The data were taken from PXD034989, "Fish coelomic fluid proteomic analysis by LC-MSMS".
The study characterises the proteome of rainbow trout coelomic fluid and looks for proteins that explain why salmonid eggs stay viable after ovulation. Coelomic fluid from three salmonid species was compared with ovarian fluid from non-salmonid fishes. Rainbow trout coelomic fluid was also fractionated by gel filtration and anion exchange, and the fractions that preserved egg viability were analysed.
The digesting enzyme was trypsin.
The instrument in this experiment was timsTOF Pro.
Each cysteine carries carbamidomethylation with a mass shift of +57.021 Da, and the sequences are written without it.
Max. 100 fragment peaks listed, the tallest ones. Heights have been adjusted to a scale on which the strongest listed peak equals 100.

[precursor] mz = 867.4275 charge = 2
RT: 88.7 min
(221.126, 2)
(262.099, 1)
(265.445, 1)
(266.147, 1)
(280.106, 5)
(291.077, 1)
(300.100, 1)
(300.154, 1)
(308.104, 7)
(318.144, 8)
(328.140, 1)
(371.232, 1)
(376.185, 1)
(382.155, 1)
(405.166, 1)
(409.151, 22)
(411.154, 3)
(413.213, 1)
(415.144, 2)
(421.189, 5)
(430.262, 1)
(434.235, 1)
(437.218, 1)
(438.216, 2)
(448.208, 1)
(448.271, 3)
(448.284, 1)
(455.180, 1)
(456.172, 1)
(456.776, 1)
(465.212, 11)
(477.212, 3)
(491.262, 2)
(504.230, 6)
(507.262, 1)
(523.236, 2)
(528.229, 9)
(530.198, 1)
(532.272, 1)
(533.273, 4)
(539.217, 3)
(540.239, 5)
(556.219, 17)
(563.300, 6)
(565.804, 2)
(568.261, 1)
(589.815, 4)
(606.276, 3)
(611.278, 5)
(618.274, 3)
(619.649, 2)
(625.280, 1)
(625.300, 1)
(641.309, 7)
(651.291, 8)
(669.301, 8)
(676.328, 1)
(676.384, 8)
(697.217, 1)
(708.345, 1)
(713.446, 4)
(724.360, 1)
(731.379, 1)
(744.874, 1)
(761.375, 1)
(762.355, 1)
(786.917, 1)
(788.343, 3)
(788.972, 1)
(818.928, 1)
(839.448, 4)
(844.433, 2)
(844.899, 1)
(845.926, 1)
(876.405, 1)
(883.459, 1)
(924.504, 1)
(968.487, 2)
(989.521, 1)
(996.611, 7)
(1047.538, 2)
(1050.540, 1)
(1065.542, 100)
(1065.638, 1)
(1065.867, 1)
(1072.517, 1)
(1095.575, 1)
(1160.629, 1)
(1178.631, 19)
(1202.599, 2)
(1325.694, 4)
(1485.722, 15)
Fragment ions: 1065.542 [y9]; 409.151 [b3]; 1178.631 [y10]; 556.219 [b4]; 1485.722 [y12]; 669.301 [b5]; 651.291 [b5-H2O]; 676.384 [y6]; 641.309 [a5]; 308.104 [int. FC]; 563.300 [y5]; 421.189 [int. CFL]; 589.815 [y10++]; 839.448 [y7]; 1325.694 [y11]; 533.273 [y9++]; 618.274 [int. PEYLD]; 448.271 [y4]; 968.487 [y8]; 1047.538 [y9-H2O]; 221.126 [a2]; 430.262 [y4-H2O]
Hits: {"TFCFLPEYLDSTLK": 0.99}
Modifications: only the fixed ones | Monoisotopic mass: 1732.8382 Da | Bonds covered: 9 of 13 | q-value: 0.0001 | Protein match: Leukocyte elastase inhibitor (LOC113120923, A0A6P6RP84) | Neutral mass: 1732.840 Da | Order taken from the database: T1-F2, S11-K14